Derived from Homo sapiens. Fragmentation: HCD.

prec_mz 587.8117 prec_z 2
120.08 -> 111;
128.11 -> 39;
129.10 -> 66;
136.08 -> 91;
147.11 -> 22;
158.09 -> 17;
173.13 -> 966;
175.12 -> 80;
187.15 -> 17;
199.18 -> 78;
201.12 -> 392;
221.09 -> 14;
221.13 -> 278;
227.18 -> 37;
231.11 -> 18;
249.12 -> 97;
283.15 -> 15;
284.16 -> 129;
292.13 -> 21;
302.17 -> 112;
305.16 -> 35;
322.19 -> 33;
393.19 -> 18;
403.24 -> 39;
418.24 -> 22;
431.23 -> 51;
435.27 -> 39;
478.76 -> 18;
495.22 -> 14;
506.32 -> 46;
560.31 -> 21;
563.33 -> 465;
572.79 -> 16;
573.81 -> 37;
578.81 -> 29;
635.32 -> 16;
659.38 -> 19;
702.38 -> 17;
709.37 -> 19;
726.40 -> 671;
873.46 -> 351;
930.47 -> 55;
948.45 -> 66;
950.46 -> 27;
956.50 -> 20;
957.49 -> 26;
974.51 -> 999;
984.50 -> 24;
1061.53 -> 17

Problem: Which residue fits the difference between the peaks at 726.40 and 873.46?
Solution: Delta = 147.06; match: phenylalanine (F) (residue mass 147.07).

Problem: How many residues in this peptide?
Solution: Residue count: 10.

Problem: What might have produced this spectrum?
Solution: TVTFYGALFR
Probability: 0.90

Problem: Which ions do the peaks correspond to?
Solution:
120.08: F immonium
136.08: Y immonium
158.09: y1-NH3
173.13: a2
175.12: y1
201.12: b2
221.09: YG internal
221.13: TF-CO internal
231.11: TF-H2O internal
249.12: TF internal
284.16: b3-H2O
292.13: YGA internal
302.17: b3
305.16: y2-NH3
322.19: y2
418.24: y3-NH3
431.23: b4-H2O
435.27: y3
478.76: y8-H2O^2
563.33: y5
578.81: precursor-H2O^2
709.37: y6-NH3
726.40: y6
873.46: y7
956.50: y8-H2O
957.49: y8-NH3
974.51: y8